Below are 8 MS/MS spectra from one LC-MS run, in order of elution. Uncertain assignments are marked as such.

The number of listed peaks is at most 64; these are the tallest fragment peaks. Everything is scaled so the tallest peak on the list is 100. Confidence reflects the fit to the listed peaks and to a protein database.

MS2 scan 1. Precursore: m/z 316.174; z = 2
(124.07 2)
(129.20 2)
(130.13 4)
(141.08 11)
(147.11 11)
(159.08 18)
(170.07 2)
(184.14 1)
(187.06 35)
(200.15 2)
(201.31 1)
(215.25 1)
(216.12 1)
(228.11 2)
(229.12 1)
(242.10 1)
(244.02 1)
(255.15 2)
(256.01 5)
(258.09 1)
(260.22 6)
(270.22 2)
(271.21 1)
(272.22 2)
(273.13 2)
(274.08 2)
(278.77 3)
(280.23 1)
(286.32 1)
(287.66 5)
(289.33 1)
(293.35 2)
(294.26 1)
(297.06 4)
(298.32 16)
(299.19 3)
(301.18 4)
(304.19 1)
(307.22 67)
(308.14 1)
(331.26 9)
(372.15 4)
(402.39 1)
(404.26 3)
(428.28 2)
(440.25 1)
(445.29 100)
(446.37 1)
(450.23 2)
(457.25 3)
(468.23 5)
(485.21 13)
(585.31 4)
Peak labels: 147.11 [y1 +K] | 331.26 [y3 +SP] | 287.66 [y6^2+ +ATA] | 301.18 [b4] | 485.21 [b6 +SP] | 130.13 [y1-NH3] | 457.25 [a6] | 307.22 [precursor-H2O^2+]
First choice: GATASPK
Estimated confidence: about even

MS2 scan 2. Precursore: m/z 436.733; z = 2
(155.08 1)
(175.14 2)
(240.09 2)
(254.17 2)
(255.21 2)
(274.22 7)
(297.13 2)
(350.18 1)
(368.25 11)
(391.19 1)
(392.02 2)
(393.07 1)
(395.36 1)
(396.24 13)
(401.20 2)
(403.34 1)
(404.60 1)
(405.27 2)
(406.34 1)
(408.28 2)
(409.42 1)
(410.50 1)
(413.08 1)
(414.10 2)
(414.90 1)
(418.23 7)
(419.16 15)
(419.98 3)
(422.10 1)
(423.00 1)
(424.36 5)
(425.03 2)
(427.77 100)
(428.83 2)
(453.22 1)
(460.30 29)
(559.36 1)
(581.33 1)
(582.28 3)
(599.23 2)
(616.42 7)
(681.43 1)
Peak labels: 274.22 [y2 +VR] | 460.30 [y4 +GE] | 616.42 [y6 +GV] | 240.09 [b2-NH3] | 297.13 [b3-NH3] | 396.24 [b4-NH3] | 582.28 [b6-NH3] | 427.77 [precursor-H2O^2+]
First choice: QQGVGEVR
Estimated confidence: almost certain

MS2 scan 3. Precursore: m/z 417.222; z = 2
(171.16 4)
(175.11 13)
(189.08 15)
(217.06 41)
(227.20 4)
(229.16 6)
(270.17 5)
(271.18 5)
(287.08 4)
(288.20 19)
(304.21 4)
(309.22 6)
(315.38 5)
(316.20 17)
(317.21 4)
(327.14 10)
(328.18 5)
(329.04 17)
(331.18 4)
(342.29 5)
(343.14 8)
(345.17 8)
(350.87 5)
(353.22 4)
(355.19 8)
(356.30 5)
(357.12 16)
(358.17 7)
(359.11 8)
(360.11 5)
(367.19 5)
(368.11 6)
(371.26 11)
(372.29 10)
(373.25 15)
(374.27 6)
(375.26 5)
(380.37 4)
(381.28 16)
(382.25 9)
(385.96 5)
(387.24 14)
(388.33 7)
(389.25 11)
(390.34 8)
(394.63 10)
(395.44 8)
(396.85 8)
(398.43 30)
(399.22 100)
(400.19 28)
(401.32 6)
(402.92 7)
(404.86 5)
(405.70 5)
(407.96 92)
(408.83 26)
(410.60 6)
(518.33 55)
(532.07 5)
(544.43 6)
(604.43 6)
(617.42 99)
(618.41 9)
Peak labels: 175.11 [y1 +R] | 518.33 [y4 +TEL] | 617.42 [y5 +V] | 217.06 [b2 +SE] | 316.20 [b3 +V] | 270.17 [y2-H2O] | 271.18 [y2-NH3] | 189.08 [a2] | 389.25 [a4] | 288.20 [y2 or a3] | 399.22 [b4-H2O or y3-H2O] | 407.96 [precursor-H2O^2+] | 618.41 [y5 isotope]
First choice: SEVTELR
Estimated confidence: more likely than not

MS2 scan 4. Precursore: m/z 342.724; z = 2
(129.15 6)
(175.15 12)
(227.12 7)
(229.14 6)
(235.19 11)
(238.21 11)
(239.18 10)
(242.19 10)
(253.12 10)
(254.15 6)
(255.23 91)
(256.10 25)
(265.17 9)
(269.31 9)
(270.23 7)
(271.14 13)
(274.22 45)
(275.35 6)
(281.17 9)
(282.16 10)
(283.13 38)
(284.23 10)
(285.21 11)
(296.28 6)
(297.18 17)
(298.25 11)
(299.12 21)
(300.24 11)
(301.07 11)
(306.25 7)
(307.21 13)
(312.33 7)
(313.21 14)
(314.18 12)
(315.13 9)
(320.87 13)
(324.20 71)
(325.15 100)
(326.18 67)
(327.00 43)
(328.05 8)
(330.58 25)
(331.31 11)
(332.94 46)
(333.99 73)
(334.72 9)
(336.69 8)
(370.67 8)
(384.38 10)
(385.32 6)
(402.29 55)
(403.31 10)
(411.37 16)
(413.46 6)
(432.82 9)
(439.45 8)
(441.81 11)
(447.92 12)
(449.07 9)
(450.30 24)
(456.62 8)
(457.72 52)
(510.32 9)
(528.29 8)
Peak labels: no assignments
First choice: no reliable match

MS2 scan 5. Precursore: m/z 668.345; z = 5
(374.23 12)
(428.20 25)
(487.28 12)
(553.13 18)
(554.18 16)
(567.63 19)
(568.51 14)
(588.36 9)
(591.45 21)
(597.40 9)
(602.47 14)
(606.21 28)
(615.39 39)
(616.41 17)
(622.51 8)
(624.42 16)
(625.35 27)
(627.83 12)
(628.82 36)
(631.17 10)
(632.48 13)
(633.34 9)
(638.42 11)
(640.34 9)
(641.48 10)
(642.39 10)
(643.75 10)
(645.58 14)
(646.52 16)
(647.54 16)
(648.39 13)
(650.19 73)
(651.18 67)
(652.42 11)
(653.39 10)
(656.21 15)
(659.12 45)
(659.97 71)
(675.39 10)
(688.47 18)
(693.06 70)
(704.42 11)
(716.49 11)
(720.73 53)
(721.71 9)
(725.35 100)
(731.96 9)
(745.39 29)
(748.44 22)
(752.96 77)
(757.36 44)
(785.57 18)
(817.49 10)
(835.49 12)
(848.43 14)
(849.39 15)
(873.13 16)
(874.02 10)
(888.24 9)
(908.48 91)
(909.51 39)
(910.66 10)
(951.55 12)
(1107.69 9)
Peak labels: no assignments
First choice: no confident match

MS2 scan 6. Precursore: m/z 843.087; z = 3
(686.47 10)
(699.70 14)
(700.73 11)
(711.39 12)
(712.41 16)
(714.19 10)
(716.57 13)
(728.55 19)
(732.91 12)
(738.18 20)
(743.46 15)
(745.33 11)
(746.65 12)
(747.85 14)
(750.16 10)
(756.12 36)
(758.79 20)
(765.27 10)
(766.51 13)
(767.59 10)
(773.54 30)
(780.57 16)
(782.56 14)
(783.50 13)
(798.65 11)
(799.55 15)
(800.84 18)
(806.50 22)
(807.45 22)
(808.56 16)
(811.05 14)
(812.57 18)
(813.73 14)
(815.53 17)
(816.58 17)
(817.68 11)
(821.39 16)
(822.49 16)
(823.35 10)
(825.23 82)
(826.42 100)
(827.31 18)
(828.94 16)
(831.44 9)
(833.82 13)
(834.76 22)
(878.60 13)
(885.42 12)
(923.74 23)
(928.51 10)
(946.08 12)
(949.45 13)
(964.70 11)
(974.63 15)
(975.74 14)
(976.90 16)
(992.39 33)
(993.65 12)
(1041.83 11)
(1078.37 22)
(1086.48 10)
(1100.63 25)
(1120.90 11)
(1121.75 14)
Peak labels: no assignments
First choice: unidentified

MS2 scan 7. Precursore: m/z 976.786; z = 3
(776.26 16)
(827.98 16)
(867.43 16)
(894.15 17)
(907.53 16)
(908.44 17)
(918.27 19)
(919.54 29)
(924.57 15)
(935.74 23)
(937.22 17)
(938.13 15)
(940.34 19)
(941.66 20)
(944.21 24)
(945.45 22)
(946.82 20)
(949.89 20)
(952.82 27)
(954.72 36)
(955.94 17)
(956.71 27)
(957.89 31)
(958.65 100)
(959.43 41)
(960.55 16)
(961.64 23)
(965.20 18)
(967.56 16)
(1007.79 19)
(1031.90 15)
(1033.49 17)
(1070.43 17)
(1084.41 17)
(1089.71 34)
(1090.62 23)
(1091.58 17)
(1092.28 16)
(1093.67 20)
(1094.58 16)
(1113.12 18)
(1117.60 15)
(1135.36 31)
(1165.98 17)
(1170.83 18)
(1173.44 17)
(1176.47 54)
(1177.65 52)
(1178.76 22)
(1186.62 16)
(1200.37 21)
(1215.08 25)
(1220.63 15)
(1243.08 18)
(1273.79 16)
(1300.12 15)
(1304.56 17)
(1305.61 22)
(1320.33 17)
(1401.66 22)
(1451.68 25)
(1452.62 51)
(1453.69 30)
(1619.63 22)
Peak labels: no assignments
First choice: no reliable match

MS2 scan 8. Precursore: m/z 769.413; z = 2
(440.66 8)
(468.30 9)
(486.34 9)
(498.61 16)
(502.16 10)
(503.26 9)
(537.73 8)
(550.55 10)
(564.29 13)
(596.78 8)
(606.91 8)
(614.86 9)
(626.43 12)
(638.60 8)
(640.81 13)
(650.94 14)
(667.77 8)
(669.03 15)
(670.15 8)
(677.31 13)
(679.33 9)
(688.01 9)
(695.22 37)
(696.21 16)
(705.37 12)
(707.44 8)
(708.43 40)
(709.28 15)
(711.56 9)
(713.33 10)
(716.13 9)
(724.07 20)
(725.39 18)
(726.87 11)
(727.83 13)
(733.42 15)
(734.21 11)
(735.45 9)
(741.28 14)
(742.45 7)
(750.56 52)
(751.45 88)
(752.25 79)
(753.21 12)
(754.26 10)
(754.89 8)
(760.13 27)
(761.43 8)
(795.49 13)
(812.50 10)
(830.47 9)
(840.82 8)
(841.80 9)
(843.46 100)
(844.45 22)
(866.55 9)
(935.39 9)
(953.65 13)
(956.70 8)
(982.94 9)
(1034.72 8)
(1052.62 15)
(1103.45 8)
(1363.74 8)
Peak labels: 708.43 [y6] | 795.49 [y7 +S] | 866.55 [y8 +A] | 953.65 [y9 +S] | 1052.62 [y10 +V] | 486.34 [b5] | 830.47 [b9] | 1034.72 [y10-H2O] | 468.30 [b5-H2O] | 725.39 [b8-H2O] | 812.50 [b9-H2O] | 709.28 [y6 isotope]
First choice: SSVVLVSASGDTFIR
Estimated confidence: almost certain

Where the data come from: Organism of origin: Haloferax volcanii. The sample: strain: H66; genotype: wild type; material: cells; extract: cytosolic fraction; medium: Hv-Ca medium with uracil; time: exponential phase (OD650 0.6-0.74). The digest was prepared with trypsin. Acquired on LTQ Orbitrap Velos with CID. The fragment scans are low resolution (about ±0.5 m/z).